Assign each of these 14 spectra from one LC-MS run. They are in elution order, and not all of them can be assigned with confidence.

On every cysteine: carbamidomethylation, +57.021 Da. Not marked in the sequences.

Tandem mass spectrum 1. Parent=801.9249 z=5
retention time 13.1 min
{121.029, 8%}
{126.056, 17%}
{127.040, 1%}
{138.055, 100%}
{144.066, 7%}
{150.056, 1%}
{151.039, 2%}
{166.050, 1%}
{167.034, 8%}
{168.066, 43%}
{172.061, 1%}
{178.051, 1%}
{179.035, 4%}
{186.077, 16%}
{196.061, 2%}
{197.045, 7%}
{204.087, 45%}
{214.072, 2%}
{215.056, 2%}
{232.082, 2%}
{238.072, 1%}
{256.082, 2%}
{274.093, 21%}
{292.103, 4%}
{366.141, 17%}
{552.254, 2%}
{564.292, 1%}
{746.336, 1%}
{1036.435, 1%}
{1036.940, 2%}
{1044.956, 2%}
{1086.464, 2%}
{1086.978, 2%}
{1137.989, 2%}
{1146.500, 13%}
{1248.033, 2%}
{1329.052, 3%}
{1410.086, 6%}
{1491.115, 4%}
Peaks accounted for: none made
Suggested sequence: no reliable match

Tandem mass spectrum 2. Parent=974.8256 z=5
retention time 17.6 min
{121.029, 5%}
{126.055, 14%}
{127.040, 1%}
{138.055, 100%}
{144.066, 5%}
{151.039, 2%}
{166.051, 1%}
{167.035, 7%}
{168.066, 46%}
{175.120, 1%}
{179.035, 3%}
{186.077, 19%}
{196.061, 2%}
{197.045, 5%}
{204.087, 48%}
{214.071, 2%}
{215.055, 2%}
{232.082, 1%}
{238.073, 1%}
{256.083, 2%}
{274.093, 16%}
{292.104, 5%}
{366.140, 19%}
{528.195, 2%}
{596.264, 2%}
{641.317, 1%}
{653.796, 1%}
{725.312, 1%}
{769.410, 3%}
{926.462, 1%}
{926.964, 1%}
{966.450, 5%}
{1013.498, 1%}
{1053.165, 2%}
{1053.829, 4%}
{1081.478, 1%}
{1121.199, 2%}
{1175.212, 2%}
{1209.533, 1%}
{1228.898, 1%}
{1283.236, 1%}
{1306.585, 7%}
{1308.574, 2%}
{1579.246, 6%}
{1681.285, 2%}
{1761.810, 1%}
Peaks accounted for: none made
Suggested sequence: not identified

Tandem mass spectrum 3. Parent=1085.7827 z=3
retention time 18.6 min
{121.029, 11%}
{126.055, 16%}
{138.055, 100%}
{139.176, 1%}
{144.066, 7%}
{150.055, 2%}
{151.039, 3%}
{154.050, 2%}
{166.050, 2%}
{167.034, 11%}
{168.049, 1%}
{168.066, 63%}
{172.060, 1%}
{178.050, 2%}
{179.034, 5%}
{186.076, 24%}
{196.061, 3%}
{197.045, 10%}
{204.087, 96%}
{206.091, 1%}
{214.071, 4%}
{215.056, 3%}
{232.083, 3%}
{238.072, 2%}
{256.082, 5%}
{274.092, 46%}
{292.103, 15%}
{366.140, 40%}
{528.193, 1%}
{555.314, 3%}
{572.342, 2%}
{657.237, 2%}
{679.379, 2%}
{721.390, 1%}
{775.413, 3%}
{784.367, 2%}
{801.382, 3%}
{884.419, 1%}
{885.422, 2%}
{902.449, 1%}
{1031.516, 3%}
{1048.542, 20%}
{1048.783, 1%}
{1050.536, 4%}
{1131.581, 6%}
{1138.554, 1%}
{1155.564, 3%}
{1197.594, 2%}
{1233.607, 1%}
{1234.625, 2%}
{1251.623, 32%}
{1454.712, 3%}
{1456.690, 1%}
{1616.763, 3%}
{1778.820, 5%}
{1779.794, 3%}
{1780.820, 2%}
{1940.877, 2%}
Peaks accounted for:
138.06,HexNAc fragment oxonium
204.09,HexNAc oxonium
168.07,HexNAc-2H2O oxonium
274.09,NeuAc-H2O oxonium
366.14,HexHexNAc oxonium
1251.62,Y1
186.08,HexNAc-H2O oxonium
1048.54,Y0
292.10,NeuAc oxonium
144.07,HexNAc fragment oxonium
1778.82,Y4
1616.76,Y3
1454.71,Y2
801.38,b8
555.31,y5-NH3
572.34,y5
1940.88,Y5
657.24,HexHexNAcNeuAc oxonium
784.37,b8-NH3
885.42,b9-NH3
884.42,b9-H2O
902.45,b9
528.19,Hex2HexNAc oxonium
Suggested sequence: AFGSNPN[Glycan:HexNAc4Hex5NeuAc2]LTK isolated at M+2, strong
Calculated mass: 3252.3074 Da | Bond coverage: 3 of 9 | Species: Homo sapiens | Residues the ladder does not order: A1-N5, P6-L8

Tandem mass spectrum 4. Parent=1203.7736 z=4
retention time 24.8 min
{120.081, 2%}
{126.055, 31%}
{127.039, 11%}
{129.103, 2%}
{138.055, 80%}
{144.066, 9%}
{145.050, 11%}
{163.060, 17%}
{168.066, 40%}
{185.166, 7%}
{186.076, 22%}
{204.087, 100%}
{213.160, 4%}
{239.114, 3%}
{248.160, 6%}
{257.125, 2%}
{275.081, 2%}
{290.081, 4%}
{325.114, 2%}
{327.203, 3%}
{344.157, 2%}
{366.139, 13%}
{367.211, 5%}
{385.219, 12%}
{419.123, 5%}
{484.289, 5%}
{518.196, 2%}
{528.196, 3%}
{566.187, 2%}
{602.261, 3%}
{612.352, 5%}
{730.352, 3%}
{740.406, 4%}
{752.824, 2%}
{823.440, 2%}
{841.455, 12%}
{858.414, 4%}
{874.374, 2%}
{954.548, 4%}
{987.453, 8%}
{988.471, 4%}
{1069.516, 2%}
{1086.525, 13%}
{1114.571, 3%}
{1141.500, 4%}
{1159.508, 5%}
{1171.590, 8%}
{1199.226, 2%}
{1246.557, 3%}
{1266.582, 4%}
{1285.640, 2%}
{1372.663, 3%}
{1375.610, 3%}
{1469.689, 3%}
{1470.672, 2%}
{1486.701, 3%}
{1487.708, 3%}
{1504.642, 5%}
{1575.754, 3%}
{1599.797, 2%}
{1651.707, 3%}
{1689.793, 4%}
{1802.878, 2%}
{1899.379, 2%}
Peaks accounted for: none made
Suggested sequence: not identified

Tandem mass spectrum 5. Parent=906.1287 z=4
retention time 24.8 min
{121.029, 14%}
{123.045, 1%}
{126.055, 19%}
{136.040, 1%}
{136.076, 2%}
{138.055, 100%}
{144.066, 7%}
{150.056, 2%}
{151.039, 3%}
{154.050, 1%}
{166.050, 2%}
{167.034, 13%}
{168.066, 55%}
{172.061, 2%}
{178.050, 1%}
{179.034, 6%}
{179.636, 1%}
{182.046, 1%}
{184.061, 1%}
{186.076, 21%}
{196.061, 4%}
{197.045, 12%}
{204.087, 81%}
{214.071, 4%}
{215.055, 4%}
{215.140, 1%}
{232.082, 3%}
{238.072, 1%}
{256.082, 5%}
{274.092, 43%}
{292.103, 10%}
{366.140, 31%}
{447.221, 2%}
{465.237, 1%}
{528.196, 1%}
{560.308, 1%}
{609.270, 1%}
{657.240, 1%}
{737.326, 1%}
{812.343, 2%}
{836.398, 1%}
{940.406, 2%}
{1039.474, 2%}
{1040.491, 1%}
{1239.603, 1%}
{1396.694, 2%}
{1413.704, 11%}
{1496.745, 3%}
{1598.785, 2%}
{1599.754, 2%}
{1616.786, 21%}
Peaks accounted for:
138.06,HexNAc fragment oxonium
204.09,HexNAc oxonium
168.07,HexNAc-2H2O oxonium
274.09,NeuAc-H2O oxonium
366.14,HexHexNAc oxonium
1616.79,Y1
186.08,HexNAc-H2O oxonium
1413.70,Y0
292.10,NeuAc oxonium
144.07,HexNAc fragment oxonium
447.22,b4-H2O
136.08,Imm-Y
609.27,y5
560.31,b5-H2O
836.40,y7
657.24,HexHexNAcNeuAc oxonium
465.24,b4
737.33,y6
528.20,Hex2HexNAc oxonium
215.14,b2
Suggested sequence: ITYSIVQTNCSK, glycosylated (about 2206 Da of glycan, composition uncertain), taking the precursor as the M+2 isotope peak, strong

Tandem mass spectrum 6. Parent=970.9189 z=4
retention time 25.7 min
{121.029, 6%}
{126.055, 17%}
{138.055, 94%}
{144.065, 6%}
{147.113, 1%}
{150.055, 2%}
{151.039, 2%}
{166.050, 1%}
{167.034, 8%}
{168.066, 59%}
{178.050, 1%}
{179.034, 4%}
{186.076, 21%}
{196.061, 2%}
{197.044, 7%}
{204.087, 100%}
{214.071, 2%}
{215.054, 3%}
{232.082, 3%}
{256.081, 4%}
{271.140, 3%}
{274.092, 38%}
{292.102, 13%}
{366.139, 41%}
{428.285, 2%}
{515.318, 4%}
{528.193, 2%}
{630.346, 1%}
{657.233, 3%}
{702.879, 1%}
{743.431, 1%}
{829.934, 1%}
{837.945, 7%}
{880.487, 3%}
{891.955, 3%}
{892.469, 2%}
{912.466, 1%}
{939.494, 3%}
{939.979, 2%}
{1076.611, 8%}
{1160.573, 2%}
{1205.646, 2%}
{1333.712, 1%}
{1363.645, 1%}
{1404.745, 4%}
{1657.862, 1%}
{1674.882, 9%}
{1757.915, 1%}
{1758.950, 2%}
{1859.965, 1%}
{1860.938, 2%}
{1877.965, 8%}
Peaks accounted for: none made
Suggested sequence: unidentified

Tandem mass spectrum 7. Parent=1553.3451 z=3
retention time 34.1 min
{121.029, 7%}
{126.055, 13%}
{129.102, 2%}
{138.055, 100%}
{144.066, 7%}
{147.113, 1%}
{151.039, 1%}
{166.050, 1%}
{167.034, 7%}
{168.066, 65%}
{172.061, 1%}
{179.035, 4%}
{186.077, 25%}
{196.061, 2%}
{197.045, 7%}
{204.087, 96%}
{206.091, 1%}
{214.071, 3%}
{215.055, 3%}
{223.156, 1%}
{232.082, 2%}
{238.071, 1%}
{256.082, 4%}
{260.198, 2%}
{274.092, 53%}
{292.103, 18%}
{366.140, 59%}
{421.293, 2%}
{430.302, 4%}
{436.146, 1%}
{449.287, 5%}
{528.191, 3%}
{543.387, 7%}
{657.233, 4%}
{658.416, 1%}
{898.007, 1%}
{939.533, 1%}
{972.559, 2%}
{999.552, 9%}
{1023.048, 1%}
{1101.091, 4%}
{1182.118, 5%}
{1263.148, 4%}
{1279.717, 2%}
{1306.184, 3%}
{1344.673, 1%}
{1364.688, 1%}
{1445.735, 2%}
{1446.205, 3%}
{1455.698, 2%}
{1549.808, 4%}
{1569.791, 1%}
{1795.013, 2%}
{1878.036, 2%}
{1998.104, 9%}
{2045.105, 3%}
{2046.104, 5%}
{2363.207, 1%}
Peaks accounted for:
138.06,HexNAc fragment oxonium
204.09,HexNAc oxonium
168.07,HexNAc-2H2O oxonium
366.14,HexHexNAc oxonium
274.09,NeuAc-H2O oxonium
186.08,HexNAc-H2O oxonium
292.10,NeuAc oxonium
1998.10,Y1
999.55,Y1²⁺
144.07,HexNAc fragment oxonium
543.39,y5
449.29,b4
1182.12,Y3²⁺
657.23,HexHexNAcNeuAc oxonium
1101.09,Y2²⁺
1263.15,Y4²⁺
430.30,y4
528.19,Hex2HexNAc oxonium
421.29,a4
129.10,y1-H2O
1795.01,Y0
260.20,y2
972.56,y9
658.42,y6
147.11,y1
898.01,Y0²⁺
2363.21,Y3
Suggested sequence: VVLHPN[Glycan:HexNAc5Hex6NeuAc3]YSQVDIGLIK isolated at M+2, strong
Calculated mass: 4655.0040 Da | Bond coverage: 7 of 15 | Species: Homo sapiens | Residues the ladder does not order: V1-H4, P5-Y7, S8-V10, G13-L14

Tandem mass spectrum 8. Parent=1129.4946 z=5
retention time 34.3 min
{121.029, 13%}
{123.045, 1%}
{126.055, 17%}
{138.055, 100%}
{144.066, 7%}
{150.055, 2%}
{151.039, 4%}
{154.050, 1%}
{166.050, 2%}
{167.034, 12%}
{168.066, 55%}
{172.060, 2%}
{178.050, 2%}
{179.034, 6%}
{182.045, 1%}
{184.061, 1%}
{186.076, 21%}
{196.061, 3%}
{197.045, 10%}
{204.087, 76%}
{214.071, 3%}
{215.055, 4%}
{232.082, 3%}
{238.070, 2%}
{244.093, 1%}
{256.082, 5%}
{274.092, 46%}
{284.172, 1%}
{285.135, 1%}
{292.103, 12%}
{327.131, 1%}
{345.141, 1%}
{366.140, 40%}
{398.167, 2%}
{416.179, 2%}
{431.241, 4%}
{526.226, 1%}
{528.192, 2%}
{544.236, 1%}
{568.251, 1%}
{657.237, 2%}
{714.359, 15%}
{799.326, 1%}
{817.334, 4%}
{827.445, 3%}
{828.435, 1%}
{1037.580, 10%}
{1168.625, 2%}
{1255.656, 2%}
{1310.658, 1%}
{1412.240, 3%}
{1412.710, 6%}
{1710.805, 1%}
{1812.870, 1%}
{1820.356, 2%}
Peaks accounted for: none made
Suggested sequence: no peptide assigned

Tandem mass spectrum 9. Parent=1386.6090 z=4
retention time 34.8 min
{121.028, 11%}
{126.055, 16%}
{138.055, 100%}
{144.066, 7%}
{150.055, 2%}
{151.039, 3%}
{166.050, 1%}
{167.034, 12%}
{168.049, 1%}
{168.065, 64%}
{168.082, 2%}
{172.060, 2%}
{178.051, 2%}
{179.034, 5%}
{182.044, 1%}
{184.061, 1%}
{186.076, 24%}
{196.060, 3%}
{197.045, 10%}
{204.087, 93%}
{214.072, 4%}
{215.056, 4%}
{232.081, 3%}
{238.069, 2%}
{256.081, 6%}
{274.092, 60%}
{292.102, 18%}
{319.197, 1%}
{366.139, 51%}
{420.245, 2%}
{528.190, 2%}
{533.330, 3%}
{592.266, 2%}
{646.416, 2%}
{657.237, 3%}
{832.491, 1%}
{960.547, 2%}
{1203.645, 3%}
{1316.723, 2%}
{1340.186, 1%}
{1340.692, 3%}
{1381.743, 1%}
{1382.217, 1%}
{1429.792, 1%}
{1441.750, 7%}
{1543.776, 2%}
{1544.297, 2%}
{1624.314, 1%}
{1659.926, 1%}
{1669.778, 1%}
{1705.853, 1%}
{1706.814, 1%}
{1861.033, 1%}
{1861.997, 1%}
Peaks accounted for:
138.06,HexNAc fragment oxonium
204.09,HexNAc oxonium
168.07,HexNAc-2H2O oxonium
366.14,HexHexNAc oxonium
186.08,HexNAc-H2O oxonium
144.07,HexNAc fragment oxonium
1441.75,Y1²⁺
533.33,y5
1203.65,y10
1340.69,Y0²⁺ 13C
420.25,y4
646.42,y6
1316.72,y11
528.19,Hex2HexNAc oxonium
960.55,y8
592.27,b5
319.20,y3
1861.03,y17
832.49,y7
1624.31,Y3²⁺
1340.19,Y0²⁺
1429.79,y12
Suggested sequence: MVSHHNLTTGATLINEQWLLTTAK, glycosylated (about 2864 Da of glycan, composition uncertain), strong

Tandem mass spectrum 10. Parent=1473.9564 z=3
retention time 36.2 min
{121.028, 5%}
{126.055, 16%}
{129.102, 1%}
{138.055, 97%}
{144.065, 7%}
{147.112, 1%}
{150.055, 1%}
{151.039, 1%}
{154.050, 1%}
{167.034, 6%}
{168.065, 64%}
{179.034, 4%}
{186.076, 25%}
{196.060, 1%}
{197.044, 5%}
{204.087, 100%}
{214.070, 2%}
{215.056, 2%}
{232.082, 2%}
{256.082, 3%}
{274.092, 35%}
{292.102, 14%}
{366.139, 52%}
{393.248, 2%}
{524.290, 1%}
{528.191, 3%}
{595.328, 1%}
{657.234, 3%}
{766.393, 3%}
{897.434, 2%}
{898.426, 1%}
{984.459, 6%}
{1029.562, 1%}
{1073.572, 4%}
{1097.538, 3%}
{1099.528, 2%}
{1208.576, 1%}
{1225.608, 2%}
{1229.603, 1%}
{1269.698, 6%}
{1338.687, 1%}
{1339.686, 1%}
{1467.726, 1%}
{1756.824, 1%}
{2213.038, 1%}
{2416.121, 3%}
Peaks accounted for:
204.09,HexNAc oxonium
138.06,HexNAc fragment oxonium
168.07,HexNAc-2H2O oxonium
366.14,HexHexNAc oxonium
274.09,NeuAc-H2O oxonium
186.08,HexNAc-H2O oxonium
292.10,NeuAc oxonium
144.07,HexNAc fragment oxonium
984.46,y9
766.39,y7
1097.54,y10
528.19,Hex2HexNAc oxonium
657.23,HexHexNAcNeuAc oxonium
2416.12,Y1
897.43,y8
1225.61,y11
393.25,y3
1756.82,y16
1339.69,y12 13C
2213.04,Y0
524.29,y4
1208.58,y11-NH3
1338.69,y12
1229.60,b11
147.11,y1
1467.73,y13
129.10,y1-H2O
595.33,y5
Suggested sequence: TLN[Glycan:HexNAc4Hex5NeuAc2]QSSDELQLSMGNAMFVK isolated at M+2, strong
Calculated mass: 4416.8229 Da | Bond coverage: 12 of 19 | Species: Homo sapiens | Residues the ladder does not order: T1-Q4, S5-D7, G14-N15, F18-V19

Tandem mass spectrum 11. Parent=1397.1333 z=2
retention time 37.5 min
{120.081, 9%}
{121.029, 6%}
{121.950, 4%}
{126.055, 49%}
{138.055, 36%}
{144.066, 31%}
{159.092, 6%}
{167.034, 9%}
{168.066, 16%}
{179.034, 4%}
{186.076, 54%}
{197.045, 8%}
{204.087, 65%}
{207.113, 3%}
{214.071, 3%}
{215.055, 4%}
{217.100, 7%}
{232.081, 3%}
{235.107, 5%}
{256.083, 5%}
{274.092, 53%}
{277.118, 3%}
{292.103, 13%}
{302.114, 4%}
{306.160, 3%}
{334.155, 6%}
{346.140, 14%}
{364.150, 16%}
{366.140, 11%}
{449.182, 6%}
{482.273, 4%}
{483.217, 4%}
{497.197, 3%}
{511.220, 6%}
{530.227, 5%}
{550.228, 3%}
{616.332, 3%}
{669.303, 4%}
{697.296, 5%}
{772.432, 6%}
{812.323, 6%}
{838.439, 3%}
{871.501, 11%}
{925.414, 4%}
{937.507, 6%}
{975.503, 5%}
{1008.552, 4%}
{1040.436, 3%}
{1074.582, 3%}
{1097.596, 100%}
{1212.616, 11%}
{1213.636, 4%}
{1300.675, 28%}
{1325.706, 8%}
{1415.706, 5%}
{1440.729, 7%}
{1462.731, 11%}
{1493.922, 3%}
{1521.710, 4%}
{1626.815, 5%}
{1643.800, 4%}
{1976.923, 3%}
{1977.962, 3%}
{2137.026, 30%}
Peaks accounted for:
1097.60,y11
204.09,HexNAc oxonium
186.08,HexNAc-H2O oxonium
274.09,NeuAc-H2O oxonium
138.06,HexNAc fragment oxonium
144.07,HexNAc fragment oxonium
2137.03,Y0
168.07,HexNAc-2H2O oxonium
364.15,b3
346.14,b3-H2O
292.10,NeuAc oxonium
1212.62,y12
366.14,HexHexNAc oxonium
871.50,y9
120.08,Imm-F
1325.71,y13
1440.73,y14
217.10,b2-H2O
511.22,b4
449.18,internal-FWD
772.43,y8
159.09,Imm-W
334.16,internal-FW
812.32,b6
235.11,b2
1626.82,y15
697.30,b5
530.23,internal-WDLD
925.41,b7
669.30,a5
482.27,internal-PEVR
1521.71,b12
302.11,internal-WD
1040.44,b8
277.12,internal-EF
1976.92,b17
616.33,y7
550.23,internal-SEFW
207.11,a2
306.16,internal-FW-CO
Suggested sequence: FSEFWDLDPEVRPTSAVAA + O-linked sugar of composition HexNAc1Hex1NeuAc1 (+656.228 Da) (site open), strong

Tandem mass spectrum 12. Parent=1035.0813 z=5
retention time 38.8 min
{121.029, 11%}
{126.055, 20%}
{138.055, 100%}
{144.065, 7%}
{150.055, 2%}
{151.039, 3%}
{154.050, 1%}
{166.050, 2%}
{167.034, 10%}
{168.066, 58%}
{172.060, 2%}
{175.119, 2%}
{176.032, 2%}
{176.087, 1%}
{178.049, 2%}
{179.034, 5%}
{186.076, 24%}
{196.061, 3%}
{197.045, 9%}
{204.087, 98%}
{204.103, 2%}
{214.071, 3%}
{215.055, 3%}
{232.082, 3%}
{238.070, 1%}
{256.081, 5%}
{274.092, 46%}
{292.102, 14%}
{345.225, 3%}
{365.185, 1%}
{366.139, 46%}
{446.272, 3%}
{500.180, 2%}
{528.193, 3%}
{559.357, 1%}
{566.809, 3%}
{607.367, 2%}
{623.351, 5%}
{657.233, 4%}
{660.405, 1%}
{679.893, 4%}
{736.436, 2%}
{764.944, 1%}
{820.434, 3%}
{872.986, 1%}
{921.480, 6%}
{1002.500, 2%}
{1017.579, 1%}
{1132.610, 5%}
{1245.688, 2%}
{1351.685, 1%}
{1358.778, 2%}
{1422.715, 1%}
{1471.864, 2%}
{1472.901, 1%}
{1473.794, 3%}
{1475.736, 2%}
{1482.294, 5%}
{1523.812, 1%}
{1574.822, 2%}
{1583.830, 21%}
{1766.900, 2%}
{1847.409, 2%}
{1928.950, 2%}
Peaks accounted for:
138.06,HexNAc fragment oxonium
204.09,HexNAc oxonium
168.07,HexNAc-2H2O oxonium
366.14,HexHexNAc oxonium
274.09,NeuAc-H2O oxonium
186.08,HexNAc-H2O oxonium
1583.83,Y1²⁺
292.10,NeuAc oxonium
144.07,HexNAc fragment oxonium
921.48,y8
623.35,b11²⁺
1482.29,Y0²⁺
1132.61,b10
679.89,b12²⁺
657.23,HexHexNAcNeuAc oxonium
820.43,y7
528.19,Hex2HexNAc oxonium
566.81,b10²⁺
446.27,y4
345.23,y3
607.37,b5
175.12,y1
1471.86,b13
1358.78,b12
736.44,b13²⁺
1245.69,b11
660.41,y6
872.99,b16²⁺
764.94,b14²⁺
559.36,y5
1017.58,b9
Suggested sequence: LSLHRPALEDLLLGSEANLTCTLTGLR with an N-glycan of about 2206 Da, composition not settled, taking the precursor as the M+2 isotope peak, strong

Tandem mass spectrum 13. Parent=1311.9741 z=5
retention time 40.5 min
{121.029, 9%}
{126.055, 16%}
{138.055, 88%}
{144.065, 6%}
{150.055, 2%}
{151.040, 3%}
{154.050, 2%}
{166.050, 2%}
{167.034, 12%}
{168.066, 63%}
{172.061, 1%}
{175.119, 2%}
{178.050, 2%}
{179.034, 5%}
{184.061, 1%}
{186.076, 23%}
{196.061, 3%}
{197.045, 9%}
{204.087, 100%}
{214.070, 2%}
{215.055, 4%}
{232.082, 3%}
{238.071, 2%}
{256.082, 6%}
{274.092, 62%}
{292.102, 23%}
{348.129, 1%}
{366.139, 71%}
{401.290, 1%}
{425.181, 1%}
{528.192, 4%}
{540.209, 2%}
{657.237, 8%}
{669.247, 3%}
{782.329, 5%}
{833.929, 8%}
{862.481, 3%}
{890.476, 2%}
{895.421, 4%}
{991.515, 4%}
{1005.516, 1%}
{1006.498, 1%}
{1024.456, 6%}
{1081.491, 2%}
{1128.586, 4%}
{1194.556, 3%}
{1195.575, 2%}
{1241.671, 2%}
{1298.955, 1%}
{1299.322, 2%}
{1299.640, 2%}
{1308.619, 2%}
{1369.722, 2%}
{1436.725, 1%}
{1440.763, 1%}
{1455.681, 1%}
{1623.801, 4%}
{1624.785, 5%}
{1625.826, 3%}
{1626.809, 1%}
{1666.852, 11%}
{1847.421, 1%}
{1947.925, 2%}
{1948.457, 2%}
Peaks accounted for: none made
Suggested sequence: none found

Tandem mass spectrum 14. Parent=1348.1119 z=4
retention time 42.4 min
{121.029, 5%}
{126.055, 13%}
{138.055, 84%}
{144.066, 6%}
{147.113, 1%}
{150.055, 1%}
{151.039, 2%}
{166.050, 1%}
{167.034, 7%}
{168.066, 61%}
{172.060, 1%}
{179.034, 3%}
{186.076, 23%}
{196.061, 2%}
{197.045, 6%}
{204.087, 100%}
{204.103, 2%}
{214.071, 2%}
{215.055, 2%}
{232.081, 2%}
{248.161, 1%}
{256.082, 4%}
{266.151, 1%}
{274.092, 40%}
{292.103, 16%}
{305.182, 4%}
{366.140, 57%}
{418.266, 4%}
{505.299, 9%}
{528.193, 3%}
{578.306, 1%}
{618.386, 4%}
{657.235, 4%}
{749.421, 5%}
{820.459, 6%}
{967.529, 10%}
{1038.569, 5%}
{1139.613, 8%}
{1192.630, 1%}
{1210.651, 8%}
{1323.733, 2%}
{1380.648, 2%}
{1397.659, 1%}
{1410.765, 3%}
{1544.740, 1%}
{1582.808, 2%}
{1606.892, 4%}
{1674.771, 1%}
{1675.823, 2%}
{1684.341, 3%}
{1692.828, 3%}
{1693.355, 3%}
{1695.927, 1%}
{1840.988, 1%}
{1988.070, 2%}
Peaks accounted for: none made
Suggested sequence: no peptide assigned

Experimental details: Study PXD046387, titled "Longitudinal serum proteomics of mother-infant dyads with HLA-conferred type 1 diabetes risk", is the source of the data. Sample organism: Homo sapiens. Serum diluted in 8 M urea, reduced (DTT), alkylated (IAA), trypsin digested, SepPak desalted; 500 ng on EASY-nLC 1200 with 40 cm C18 column, Q Exactive HF, data-dependent top-15 HCD. Experimental condition: material: serum; clinical group: HLA-conferred type 1 diabetes risk; time: time of delivery. Cleavage enzyme: trypsin. Acquisition details: instrument Q Exactive HF, fragmentation HCD.